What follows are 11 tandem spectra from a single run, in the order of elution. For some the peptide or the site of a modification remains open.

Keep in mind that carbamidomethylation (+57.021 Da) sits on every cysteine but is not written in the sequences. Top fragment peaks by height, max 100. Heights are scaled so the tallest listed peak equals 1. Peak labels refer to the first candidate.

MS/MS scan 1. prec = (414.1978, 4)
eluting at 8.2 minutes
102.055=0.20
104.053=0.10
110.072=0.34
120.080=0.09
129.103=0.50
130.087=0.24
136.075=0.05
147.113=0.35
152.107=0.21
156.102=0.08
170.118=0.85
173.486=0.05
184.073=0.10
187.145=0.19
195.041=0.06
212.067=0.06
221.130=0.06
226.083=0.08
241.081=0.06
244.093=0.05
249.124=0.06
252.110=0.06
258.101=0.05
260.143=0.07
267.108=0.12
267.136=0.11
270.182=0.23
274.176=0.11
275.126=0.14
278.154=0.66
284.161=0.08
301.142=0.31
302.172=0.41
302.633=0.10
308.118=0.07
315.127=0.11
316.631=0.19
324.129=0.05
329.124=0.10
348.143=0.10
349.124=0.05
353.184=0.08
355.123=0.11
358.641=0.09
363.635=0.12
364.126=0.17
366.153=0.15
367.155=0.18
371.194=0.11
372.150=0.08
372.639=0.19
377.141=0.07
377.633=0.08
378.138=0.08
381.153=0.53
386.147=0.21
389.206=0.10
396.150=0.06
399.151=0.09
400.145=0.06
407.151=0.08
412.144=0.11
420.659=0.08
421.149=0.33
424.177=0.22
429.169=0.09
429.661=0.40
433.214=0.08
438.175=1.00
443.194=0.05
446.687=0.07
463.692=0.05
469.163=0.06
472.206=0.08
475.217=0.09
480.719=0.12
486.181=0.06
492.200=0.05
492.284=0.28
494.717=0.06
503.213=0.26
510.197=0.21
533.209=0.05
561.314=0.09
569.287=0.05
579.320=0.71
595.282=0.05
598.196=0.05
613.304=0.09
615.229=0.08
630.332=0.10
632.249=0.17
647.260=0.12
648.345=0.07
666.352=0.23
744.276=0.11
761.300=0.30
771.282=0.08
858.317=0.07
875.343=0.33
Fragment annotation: 438.175 b7++; 579.320 y4; 278.154 y2; 381.153 b6++; 129.103 y1-H2O; 302.172 int(SK[+86.0368]); 429.661 b7-NH3++; 147.113 y1; 110.072 immonium H; 875.343 b7; 761.300 b6; 492.284 y3; 503.213 b4; 130.087 y1-NH3; 666.352 y5; 510.197 int(HEEN); 102.055 immonium E; 372.639 b6-NH3++; 316.631 b5++; 366.153 b3; 275.126 int(HH); 267.108 int(HE); 274.176 int(SK[+86.0368]-CO); 371.194 int(SSK[+86.0368]-H2O); 744.276 b6-NH3; 348.143 b3-H2O; 389.206 int(SSK[+86.0368]); 104.053 immonium M; 475.217 a4; 561.314 y4-H2O; 429.169 b7-H2O++; 284.161 int(SK[+86.0368]-H2O); 226.083 int(EN-H2O); 372.150 b6-H2O++; 433.214 int(SK[+86.0368]M); 615.229 b5-NH3; 308.118 b5-NH3++; 858.317 b7-NH3; 648.345 y5-H2O; 260.143 y2-H2O; 486.181 b4-NH3; 494.717 b8++; 212.067 b2-NH3; 396.150 int(HEE); 252.110 b4++; 349.124 b3-NH3; 533.209 int(HHEE); 244.093 int(EN)
Best match: NNHHEENISSK[+86.0368]MK
Assignment confidence: 0.90

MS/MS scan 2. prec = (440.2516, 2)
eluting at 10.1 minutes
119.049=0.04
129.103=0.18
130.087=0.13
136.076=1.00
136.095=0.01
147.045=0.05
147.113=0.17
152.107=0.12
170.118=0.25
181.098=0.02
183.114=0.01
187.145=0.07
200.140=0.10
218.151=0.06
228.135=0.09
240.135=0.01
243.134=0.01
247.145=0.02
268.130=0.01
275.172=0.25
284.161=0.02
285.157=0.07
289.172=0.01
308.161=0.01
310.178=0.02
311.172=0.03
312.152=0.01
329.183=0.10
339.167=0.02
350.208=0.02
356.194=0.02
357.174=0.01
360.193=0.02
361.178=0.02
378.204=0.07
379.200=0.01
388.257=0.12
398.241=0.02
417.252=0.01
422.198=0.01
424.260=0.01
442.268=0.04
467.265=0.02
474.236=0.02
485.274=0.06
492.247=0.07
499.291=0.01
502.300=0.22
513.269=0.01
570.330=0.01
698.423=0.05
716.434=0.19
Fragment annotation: 136.076 immonium Y; 275.172 y3; 502.300 y5; 716.434 y6; 129.103 y1-H2O; 147.113 y1; 130.087 y1-NH3; 388.257 y4; 329.183 int(K[+86.0368]N); 200.140 y2-H2O; 228.135 int(NI); 285.157 int(NIG); 378.204 b2; 492.247 b3; 218.151 y2; 485.274 y5-NH3; 442.268 int(K[+86.0368]NI); 350.208 a2; 360.193 b2-H2O; 356.194 int(NIGA); 361.178 b2-NH3; 474.236 b3-H2O; 499.291 int(K[+86.0368]NIG)
Best match: YK[+86.0368]NIGAK
Assignment confidence: 0.90

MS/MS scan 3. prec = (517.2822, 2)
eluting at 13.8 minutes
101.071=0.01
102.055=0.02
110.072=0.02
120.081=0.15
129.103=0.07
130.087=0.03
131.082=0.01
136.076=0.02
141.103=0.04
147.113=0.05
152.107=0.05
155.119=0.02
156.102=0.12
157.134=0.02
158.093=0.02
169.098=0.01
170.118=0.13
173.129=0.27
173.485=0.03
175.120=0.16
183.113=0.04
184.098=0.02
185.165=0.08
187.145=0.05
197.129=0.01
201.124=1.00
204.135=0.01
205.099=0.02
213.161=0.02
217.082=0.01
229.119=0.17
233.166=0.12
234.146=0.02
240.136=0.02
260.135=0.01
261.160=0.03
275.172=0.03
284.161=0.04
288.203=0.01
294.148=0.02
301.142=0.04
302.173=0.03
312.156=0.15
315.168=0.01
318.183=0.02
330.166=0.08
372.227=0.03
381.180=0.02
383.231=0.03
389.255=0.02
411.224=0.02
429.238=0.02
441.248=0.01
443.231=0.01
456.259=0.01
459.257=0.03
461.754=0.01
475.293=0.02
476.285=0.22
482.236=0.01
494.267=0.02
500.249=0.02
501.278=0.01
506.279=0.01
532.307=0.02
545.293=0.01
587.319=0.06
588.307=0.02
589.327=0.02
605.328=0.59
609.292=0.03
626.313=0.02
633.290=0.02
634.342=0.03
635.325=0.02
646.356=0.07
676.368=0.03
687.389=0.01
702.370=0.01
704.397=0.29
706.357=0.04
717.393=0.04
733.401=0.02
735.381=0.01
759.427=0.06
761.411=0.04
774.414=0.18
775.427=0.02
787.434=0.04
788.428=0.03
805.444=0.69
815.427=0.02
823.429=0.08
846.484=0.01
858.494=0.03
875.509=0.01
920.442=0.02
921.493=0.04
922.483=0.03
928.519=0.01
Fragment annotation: 201.124 a2; 805.444 y6; 605.328 y4; 704.397 y5; 476.285 y3; 229.119 b2; 175.120 y1; 312.156 b3-H2O; 330.166 b3; 587.319 y4-H2O; 787.434 y6-H2O; 372.227 y2-NH3; 459.257 y3-NH3; 302.173 a3; 588.307 y4-NH3; 411.224 b4-H2O; 389.255 y2; 158.093 y1-NH3; 102.055 immonium E; 429.238 b4; 217.082 int(ES)
Best match: DITVESK[+86.0368]R
Assignment confidence: 0.90

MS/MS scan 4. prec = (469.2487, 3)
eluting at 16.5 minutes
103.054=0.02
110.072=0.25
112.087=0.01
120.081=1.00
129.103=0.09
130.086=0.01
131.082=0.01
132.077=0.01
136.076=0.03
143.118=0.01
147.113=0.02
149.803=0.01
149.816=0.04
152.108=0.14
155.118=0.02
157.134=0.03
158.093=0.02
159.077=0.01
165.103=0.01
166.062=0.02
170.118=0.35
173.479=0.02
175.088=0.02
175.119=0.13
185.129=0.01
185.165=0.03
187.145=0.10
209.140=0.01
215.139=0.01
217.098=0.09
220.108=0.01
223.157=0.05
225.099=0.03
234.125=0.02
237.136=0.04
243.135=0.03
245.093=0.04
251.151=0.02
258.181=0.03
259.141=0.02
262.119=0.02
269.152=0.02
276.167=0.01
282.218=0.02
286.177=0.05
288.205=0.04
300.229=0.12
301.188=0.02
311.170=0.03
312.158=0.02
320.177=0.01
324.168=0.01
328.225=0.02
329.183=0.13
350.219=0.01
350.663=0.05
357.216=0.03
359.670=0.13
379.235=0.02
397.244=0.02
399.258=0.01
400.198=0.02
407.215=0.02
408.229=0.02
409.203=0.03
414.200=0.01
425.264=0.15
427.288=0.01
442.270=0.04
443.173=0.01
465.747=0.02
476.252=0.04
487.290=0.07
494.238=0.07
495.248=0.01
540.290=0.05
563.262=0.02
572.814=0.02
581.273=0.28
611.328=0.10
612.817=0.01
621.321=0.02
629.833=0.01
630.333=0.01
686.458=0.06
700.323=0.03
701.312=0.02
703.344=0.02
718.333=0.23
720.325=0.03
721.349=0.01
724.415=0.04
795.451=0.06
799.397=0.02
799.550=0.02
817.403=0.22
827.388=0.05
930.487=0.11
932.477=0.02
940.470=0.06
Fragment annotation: 120.081 immonium F; 581.273 y5; 110.072 immonium H; 718.333 y6; 817.403 y7; 175.119 y1; 329.183 int(NK[+86.0368]); 359.670 y6++; 300.229 int(K[+86.0368]I-CO); 930.487 y8; 494.238 y4; 350.663 y6-H2O++; 245.093 b2-NH3; 476.252 b3; 237.136 int(VH); 442.270 int(NK[+86.0368]I); 409.203 y7++; 225.099 int(HS); 700.323 y6-H2O; 259.141 y2-NH3; 465.747 y8++; 158.093 y1-NH3; 563.262 y5-H2O; 400.198 y7-H2O++; 572.814 y9++; 701.312 y6-NH3; 621.321 y10-NH3++; 328.225 int(K[+86.0368]I); 234.125 a2; 799.397 y7-H2O; 301.188 int(NK[+86.0368]-CO); 262.119 b2; 350.219 int(IVH); 630.333 y10++ M+1; 276.167 y2; 112.087 immonium R-NH3; 629.833 y10++; 209.140 int(VH-CO); 324.168 int(VHS); 443.173 int(HSSM)
Best match: FNK[+86.0368]IVHSSMTR
Assignment confidence: 0.90

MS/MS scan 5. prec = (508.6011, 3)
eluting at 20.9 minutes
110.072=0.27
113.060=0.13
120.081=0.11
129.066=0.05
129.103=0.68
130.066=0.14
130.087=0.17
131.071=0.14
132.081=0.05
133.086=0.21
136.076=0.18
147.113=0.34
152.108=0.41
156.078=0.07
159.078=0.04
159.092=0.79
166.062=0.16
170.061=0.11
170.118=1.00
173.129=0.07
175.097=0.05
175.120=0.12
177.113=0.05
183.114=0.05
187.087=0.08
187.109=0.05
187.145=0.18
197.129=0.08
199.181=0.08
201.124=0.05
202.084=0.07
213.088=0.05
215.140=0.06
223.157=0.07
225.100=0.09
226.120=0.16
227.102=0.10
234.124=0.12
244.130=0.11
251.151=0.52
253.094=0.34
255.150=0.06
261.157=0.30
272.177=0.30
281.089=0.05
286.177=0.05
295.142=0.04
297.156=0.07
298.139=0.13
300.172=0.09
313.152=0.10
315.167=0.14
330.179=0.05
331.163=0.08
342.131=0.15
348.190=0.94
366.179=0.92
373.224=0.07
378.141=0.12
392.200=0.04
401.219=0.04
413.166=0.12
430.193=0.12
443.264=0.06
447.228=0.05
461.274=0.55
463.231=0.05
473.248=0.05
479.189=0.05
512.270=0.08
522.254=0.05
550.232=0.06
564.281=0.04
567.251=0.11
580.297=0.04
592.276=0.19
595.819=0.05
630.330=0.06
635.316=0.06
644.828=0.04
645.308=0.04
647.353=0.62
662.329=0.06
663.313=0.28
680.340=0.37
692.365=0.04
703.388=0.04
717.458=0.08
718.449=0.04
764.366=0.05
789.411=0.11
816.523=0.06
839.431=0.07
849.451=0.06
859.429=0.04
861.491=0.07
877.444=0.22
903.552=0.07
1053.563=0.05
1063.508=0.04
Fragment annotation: 348.190 y3; 366.179 b3; 159.092 immonium W; 129.103 y1-H2O; 647.353 y5; 461.274 y4; 251.151 b2; 680.340 b11-H2O++; 147.113 y1; 253.094 int(HD); 261.157 y2; 272.177 int(WI-CO); 663.313 b6; 110.072 immonium H; 877.444 b7; 592.276 b5; 130.087 y1-NH3; 342.131 int(DPE); 315.167 int(ISN); 298.139 int(PEA); 413.166 int(DPEA); 244.130 y2-NH3; 227.102 int(PE); 225.100 int(HD-CO); 300.172 int(WI); 331.163 y3-NH3; 512.270 int(PEAK[+86.0368]); 373.224 int(K[+86.0368]W-CO); 223.157 a2; 861.491 y6; 202.084 int(SN); 297.156 int(ISN-H2O); 173.129 int(IS-CO); 635.316 a6; 443.264 y4-H2O; 630.330 y5-NH3; 849.451 a7; 286.177 int(AK[+86.0368]); 201.124 int(IS); 479.189 int(HDPE); 213.088 int(DP); 330.179 y3-H2O; 463.231 b4; 183.114 int(IS-H2O); 564.281 a5; 645.308 b6-H2O; 859.429 b7-H2O; 401.219 int(K[+86.0368]W); 580.297 b9-NH3++
Best match: IHDPEAK[+86.0368]WISNK
Assignment confidence: 0.90

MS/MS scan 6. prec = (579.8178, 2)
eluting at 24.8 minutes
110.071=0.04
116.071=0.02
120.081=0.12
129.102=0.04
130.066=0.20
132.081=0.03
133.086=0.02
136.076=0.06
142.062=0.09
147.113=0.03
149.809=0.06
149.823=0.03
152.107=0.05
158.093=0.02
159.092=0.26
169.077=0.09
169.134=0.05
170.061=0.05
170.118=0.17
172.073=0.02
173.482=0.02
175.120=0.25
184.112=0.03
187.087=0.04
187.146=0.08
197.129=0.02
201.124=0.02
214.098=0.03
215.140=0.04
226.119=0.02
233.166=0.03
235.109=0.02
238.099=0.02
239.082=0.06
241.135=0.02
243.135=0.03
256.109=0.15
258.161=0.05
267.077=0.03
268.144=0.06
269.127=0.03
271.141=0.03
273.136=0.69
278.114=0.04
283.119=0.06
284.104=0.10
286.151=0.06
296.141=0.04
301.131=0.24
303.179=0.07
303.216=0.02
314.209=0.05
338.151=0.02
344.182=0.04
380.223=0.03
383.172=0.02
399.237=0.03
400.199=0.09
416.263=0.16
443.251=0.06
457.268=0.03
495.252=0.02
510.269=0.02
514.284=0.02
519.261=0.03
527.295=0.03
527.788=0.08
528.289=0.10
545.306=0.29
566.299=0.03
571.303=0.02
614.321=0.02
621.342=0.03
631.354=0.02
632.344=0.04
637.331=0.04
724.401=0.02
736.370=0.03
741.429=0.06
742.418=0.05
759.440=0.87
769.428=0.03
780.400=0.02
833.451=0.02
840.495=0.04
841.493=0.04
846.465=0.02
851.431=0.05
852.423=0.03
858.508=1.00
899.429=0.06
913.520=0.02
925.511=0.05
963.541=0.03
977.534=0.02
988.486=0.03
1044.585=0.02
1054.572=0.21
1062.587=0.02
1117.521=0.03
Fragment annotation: 858.508 y6; 759.440 y5; 273.136 a2; 545.306 y4; 159.092 immonium W; 175.120 y1; 301.131 b2; 416.263 y3; 284.104 b2-NH3; 400.199 b3; 303.179 y2; 741.429 y5-H2O; 286.151 y2-NH3; 443.251 int(VK[+86.0368]E); 283.119 b2-H2O; 742.418 y5-NH3; 314.209 int(VK[+86.0368]); 215.140 int(EL-CO); 344.182 int(K[+86.0368]E); 841.493 y6-H2O M+1; 840.495 y6-H2O; 399.237 y3-NH3; 457.268 int(K[+86.0368]EL); 380.223 y5++; 243.135 int(EL); 527.295 y4-H2O; 1044.585 y7; 514.284 y7-NH3++; 571.303 p-NH3++; 158.093 y1-NH3; 383.172 b3-NH3
Best match: NWVK[+86.0368]ELQR
Assignment confidence: 0.90

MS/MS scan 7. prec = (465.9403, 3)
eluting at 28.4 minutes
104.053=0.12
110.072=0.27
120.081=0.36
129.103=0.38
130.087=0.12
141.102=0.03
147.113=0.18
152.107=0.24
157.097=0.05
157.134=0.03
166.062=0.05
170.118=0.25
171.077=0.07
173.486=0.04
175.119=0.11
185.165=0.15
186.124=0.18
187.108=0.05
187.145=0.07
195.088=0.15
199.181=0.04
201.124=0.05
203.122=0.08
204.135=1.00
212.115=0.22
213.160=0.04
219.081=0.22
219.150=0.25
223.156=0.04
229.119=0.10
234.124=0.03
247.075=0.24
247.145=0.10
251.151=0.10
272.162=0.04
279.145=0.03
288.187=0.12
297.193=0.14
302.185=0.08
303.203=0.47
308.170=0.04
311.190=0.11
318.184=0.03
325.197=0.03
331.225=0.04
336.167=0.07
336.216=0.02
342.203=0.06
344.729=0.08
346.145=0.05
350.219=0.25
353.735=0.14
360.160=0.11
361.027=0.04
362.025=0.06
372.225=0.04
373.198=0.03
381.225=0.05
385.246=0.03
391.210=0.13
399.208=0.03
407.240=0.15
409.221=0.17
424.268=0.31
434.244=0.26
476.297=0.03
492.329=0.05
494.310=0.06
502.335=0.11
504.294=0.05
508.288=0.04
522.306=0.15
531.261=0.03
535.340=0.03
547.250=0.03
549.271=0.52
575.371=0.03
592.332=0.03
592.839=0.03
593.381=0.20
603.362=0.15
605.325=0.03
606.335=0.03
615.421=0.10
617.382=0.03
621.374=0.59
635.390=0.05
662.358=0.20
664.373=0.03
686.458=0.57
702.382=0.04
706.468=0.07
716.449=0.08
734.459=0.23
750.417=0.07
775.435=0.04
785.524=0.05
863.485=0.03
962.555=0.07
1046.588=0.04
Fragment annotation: 204.135 y2; 621.374 b5; 549.271 y5; 303.203 y3; 129.103 y1-H2O; 110.072 immonium H; 434.244 y4; 350.219 b3; 152.107 y3++; 247.075 int(DM); 734.459 b6; 219.081 int(DM-CO); 662.358 y6; 593.381 a5; 186.124 y2-H2O; 147.113 y1; 409.221 int(HGK[+86.0368]); 603.362 b5-H2O; 522.306 int(IHGK[+86.0368]); 195.088 int(HG); 407.240 b4; 185.165 a2; 104.053 immonium M; 130.087 y1-NH3; 311.190 b5++; 360.160 int(LDM); 229.119 int(LD); 251.151 int(IH); 716.449 b6-H2O; 302.185 b5-H2O++; 706.468 a6; 342.203 int(LLD); 157.097 int(VG); 187.108 y2-NH3; 201.124 int(LD-CO); 346.145 int(DMV); 272.162 int(GK[+86.0368]); 775.435 y7; 1046.588 y9; 223.156 int(IH-CO); 308.170 int(IHG); 213.160 b2; 531.261 y5-H2O; 592.839 y10++ M+1; 592.332 y10++; 385.246 int(GK[+86.0368]L)
Best match: VIHGK[+86.0368]LLDMVGK
Assignment confidence: 0.90

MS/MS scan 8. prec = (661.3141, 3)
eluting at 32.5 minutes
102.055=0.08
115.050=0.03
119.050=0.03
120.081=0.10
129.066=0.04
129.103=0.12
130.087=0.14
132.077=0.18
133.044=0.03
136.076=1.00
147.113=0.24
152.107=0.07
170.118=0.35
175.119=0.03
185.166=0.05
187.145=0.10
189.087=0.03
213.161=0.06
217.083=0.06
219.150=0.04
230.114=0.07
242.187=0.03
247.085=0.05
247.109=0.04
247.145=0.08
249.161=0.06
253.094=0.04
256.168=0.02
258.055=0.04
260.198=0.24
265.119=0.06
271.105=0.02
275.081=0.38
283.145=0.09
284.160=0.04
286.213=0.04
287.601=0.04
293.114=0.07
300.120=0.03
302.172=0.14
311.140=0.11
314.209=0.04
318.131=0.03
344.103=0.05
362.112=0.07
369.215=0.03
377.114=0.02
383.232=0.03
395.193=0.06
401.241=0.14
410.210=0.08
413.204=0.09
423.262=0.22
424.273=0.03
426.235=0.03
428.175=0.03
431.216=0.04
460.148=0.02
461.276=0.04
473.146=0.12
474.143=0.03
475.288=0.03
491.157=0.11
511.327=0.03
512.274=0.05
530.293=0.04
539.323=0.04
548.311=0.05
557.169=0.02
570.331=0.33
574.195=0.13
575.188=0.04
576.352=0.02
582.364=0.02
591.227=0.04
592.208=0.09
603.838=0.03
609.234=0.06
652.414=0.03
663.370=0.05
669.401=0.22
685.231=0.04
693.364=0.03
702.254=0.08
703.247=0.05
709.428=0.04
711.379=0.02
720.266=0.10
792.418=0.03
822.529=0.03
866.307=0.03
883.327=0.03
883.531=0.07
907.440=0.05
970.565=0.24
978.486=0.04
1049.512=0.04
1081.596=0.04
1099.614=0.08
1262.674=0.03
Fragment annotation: 136.076 immonium Y; 275.081 b2; 570.331 y4; 147.113 y1; 970.565 y7; 260.198 y2; 669.401 y5; 423.262 y3; 401.241 int(SK[+86.0368]V); 130.087 y1-NH3; 302.172 int(SK[+86.0368]); 574.195 b5-H2O; 473.146 b4-H2O; 129.103 y1-H2O; 311.140 int(FY); 491.157 b4; 720.266 b6; 120.081 immonium F; 592.208 b5; 413.204 int(ESK[+86.0368]-H2O); 283.145 int(FY-CO); 247.145 int(VF); 410.210 int(VFY); 102.055 immonium E; 702.254 b6-H2O; 1099.614 y8; 883.531 y6; 293.114 int(YE); 230.114 int(TQ); 362.112 b3; 265.119 int(YE-CO); 217.083 int(SE); 344.103 b3-H2O; 548.311 int(SK[+86.0368]VF); 247.085 a2; 258.055 b2-NH3; 431.216 int(ESK[+86.0368]); 461.276 int(K[+86.0368]VF); 286.213 int(K[+86.0368]V-CO); 1081.596 y8-H2O; 314.209 int(K[+86.0368]V); 284.160 int(SK[+86.0368]-H2O); 219.150 int(VF-CO); 883.327 b7; 318.131 int(SET); 383.232 int(SK[+86.0368]V-H2O); 189.087 int(SE-CO); 300.120 int(SET-H2O); 1262.674 y9; 242.187 y2-H2O; 133.044 immonium C(cam); 866.307 b7-NH3; 377.114 int(CSE)
Best match: NCSETQYESK[+86.0368]VFYLK
Assignment confidence: 0.90

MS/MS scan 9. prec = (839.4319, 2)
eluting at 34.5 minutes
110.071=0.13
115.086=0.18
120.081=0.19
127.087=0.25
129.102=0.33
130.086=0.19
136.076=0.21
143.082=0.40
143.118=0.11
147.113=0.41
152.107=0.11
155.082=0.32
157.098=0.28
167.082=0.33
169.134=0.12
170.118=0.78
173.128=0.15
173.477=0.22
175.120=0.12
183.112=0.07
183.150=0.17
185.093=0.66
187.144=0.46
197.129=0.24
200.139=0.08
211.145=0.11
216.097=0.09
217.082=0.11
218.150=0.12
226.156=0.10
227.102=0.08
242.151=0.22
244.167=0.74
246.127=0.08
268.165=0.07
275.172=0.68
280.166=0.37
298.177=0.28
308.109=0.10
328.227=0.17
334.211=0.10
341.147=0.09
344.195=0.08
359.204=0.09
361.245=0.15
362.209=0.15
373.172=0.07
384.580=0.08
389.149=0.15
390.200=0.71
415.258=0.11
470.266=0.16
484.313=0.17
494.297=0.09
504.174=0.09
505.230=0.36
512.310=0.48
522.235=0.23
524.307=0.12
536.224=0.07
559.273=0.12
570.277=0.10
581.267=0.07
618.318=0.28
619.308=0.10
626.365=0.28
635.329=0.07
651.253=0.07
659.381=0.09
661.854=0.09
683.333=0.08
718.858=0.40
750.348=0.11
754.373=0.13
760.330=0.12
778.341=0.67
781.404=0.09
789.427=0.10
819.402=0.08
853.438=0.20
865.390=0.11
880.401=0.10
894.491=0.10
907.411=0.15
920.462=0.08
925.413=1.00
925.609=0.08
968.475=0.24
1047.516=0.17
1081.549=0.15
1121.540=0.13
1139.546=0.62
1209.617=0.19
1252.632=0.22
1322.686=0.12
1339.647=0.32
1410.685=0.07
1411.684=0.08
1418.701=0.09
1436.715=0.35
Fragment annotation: 147.113 y1; 129.102 y1-H2O; 155.082 b2; 127.087 a2; 136.076 immonium Y; 130.086 y1-NH3; 361.245 y2; 524.307 y3; 894.491 y6; 781.404 y5; 1411.684 y10 M+1; 268.165 b3; 635.329 y4-H2O; 1410.685 y10
Best match: GPLSENWIQEYK[+86.0368]K
Assignment confidence: 0.40
Not ruled out: something else (0.60)

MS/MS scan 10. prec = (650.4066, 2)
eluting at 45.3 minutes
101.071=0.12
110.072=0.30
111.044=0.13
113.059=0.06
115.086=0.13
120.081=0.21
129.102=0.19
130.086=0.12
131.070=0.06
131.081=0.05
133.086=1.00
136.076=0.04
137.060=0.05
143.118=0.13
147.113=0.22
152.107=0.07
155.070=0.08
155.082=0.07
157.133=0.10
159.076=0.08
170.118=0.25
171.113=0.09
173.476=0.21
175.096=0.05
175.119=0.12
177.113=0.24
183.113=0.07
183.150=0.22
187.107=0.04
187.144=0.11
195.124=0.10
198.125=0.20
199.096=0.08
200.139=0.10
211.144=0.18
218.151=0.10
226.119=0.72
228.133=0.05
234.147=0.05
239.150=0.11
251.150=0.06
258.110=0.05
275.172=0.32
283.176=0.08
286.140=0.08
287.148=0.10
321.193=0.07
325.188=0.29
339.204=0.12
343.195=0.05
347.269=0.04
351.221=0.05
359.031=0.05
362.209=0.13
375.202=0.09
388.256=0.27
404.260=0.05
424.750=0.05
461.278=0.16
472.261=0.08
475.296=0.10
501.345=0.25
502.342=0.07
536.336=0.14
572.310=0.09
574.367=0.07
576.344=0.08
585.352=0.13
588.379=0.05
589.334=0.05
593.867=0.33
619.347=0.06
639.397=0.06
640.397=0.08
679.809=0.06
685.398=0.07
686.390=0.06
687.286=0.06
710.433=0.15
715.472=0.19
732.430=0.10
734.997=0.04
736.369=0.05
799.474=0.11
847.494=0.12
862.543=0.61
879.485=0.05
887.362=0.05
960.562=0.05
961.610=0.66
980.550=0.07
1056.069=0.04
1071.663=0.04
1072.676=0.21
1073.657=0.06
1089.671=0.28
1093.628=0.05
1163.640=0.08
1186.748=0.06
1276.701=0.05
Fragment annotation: 961.610 y8; 862.543 y7; 593.867 y10++; 275.172 y3; 325.188 int(PQV); 1089.671 y9; 388.256 y4; 501.345 y5; 183.150 a2; 147.113 y1; 120.081 immonium F; 715.472 y6; 129.102 y1-H2O; 211.144 b2; 461.278 int(VFK[+86.0368]); 585.352 y10-NH3++; 130.086 y1-NH3; 101.071 immonium Q; 339.204 b3; 799.474 b6; 200.139 y2-H2O; 475.296 int(FK[+86.0368]L); 218.151 y2; 375.202 int(QVF); 472.261 int(PQVF); 321.193 b3-H2O; 686.390 int(PQVFK[+86.0368]); 588.379 int(FK[+86.0368]LL); 589.334 int(QVFK[+86.0368])
Best match: LPQVFK[+86.0368]LLGAK
Assignment confidence: 0.90

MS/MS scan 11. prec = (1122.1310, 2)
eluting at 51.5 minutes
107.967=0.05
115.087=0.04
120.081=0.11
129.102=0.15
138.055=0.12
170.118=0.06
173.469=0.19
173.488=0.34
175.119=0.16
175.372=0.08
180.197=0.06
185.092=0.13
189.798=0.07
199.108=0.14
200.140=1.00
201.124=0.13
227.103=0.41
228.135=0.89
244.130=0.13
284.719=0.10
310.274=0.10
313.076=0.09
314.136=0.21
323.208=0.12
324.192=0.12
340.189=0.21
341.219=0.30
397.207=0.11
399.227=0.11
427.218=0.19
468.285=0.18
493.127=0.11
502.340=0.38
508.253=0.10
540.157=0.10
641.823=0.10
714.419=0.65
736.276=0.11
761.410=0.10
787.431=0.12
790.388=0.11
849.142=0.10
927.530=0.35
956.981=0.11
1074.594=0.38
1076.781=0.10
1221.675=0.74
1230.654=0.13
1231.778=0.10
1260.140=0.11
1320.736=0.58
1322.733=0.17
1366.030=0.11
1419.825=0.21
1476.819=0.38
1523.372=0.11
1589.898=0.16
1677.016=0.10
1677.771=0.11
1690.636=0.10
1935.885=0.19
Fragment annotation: 200.140 a2; 228.135 b2; 1221.675 y9; 714.419 y5; 1320.736 y10; 227.103 int(PE); 1074.594 y8; 1476.819 y12; 502.340 y3; 927.530 y7; 341.219 b3; 340.189 int(PEL); 314.136 int(SPE); 1419.825 y11; 427.218 int(PDK[+86.0368]); 175.119 y1; 1589.898 y13; 199.108 int(PE-CO); 201.124 int(IS); 185.092 int(SP); 324.192 b3-NH3; 323.208 b3-H2O; 399.227 int(ELGV); 397.207 int(PELG); 120.081 immonium F; 508.253 int(VFFN)
Best match: NLISPELGVVFFNVPDK[+86.0368]LR
Assignment confidence: 0.90

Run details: The origin of the sample is Mus musculus. The study examines how lactate accumulating during the ischemia stage of ischemic stroke affects brain injury through protein lysine lactylation. Label-free proteome and lactylproteome profiling compared mouse ischemic cortex from sham mice, mice after 6 h ischemia, and mice after 1.5 h ischemia plus 24 h reperfusion, with three replicates per group. The proteins were cleaved with trypsin. Mass spectrometer Q Exactive Plus, fragmentation HCD.